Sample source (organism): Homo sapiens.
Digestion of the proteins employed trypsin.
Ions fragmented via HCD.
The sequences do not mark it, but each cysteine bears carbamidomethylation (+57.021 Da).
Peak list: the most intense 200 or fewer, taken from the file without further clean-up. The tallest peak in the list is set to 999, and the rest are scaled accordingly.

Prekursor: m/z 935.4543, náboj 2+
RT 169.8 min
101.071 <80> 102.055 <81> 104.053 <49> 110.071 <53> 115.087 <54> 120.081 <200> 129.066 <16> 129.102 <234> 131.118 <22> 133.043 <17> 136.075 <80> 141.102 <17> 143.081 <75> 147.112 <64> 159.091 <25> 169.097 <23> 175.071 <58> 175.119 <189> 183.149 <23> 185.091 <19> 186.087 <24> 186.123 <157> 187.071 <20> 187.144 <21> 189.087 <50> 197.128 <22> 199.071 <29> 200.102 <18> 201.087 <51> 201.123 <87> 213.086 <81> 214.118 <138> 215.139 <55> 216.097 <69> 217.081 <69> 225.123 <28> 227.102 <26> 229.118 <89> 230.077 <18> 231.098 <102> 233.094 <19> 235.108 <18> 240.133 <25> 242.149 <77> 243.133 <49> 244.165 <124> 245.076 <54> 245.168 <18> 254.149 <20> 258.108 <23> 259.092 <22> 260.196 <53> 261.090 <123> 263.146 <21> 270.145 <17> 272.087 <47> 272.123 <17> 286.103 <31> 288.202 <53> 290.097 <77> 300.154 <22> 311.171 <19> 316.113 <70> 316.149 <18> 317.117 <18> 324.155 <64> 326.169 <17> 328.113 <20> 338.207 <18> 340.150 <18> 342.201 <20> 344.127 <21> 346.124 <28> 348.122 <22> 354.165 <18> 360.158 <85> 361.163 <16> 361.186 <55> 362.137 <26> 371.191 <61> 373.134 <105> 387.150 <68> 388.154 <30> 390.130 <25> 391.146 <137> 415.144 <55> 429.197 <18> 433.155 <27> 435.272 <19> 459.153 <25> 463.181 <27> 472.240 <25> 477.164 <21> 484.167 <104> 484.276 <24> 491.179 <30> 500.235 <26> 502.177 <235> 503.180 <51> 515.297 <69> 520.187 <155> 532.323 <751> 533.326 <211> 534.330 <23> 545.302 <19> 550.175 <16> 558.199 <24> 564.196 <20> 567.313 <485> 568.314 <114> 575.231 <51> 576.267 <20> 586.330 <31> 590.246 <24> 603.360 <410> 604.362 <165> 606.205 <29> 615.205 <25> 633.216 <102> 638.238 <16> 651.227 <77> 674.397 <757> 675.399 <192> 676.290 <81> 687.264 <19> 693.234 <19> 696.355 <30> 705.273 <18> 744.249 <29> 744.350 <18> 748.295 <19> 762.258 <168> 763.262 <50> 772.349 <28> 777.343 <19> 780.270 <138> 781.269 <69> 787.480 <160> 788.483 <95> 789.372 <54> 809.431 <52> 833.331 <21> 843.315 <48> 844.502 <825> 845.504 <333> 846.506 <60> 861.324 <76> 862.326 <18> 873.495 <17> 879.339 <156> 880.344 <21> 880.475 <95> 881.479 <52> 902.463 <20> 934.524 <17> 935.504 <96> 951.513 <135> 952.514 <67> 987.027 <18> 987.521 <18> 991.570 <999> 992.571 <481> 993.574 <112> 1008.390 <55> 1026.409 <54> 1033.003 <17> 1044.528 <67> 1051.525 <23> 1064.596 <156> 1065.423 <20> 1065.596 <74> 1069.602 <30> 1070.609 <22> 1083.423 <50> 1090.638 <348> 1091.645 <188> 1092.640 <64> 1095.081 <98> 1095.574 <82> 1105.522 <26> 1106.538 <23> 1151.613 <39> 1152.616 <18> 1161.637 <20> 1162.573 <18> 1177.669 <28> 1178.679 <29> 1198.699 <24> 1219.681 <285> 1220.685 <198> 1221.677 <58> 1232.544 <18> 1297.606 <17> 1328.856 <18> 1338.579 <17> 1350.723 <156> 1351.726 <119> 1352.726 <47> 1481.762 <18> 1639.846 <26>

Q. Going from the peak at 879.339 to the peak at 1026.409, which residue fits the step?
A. The residue mass of phenylalanine (F) is 147.068, which matches the gap of 147.070.

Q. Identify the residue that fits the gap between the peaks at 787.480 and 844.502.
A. Gap: 57.022 | Match: glycine (G) | Residue mass: 57.021

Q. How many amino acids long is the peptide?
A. Residue count: 17.

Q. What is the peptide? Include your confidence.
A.
#1 SSDTEMEVFGIAAPFLR (99%)

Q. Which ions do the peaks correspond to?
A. 102.055 (E immonium), 104.053 (M immonium), 115.087 (int. AA-CO), 120.081 (F immonium), 141.102 (int. AP-CO), 143.081 (int. AA), 169.097 (int. AP), 175.071 (b2), 175.119 (y1), 189.087 (int. DT-CO), 199.071 (int. DT-H2O), 201.123 (int. EV-CO), 213.086 (int. TE-H2O), 217.081 (int. DT), 229.118 (int. EV), 231.098 (int. TE), 233.094 (int. EM-CO), 240.133 (int. AAP), 242.149 (int. GIA), 261.090 (int. EM), 272.087 (b3-H2O), 288.202 (y2), 290.097 (b3), 328.113 (int. DTE-H2O), 344.127 (int. TEM-H2O), 346.124 (int. DTE), 360.158 (int. MEV), 361.163 (int. MEV 13C), 362.137 (int. TEM), 373.134 (b4-H2O), 390.130 (int. EME), 391.146 (b4), 433.155 (int. SDTE), 435.272 (y3), 477.164 (int. DTEM), 491.179 (int. TEME), 502.177 (b5-H2O), 503.180 (b5-H2O 13C), 515.297 (y4-NH3), 520.187 (b5), 532.323 (y4), 533.326 (y4 13C), 534.330 (y4 13C2), 586.330 (y5-NH3), 603.360 (y5), 604.362 (y5 13C), 633.216 (b6-H2O), 651.227 (b6), 674.397 (y6), 675.399 (y6 13C), 762.258 (b7-H2O), 763.262 (b7-H2O 13C), 780.270 (b7), 781.269 (b7 13C), 787.480 (y7), 788.483 (y7 13C), 844.502 (y8), 845.504 (y8 13C), 846.506 (y8 13C2), 861.324 (b8-H2O), 862.326 (b8-H2O 13C), 879.339 (b8), 880.344 (b8 13C), 991.570 (y9), 992.571 (y9 13C), 993.574 (y9 13C2), 1008.390 (b9-H2O), 1026.409 (b9), 1065.423 (b10-H2O), 1083.423 (b10), 1090.638 (y10), 1091.645 (y10 13C), 1092.640 (y10 13C2), 1219.681 (y11), 1220.685 (y11 13C), 1338.579 (b13), 1350.723 (y12), 1351.726 (y12 13C), 1352.726 (y12 13C2)

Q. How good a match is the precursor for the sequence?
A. The theoretical value, m/z 935.4562, yields a relative error of -2.0 ppm.

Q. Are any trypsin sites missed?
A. No missed cleavages.

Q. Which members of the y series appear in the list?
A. y1, y2, y3, y4, y5, y6, y7, y8, y9, y10, y11 and y12.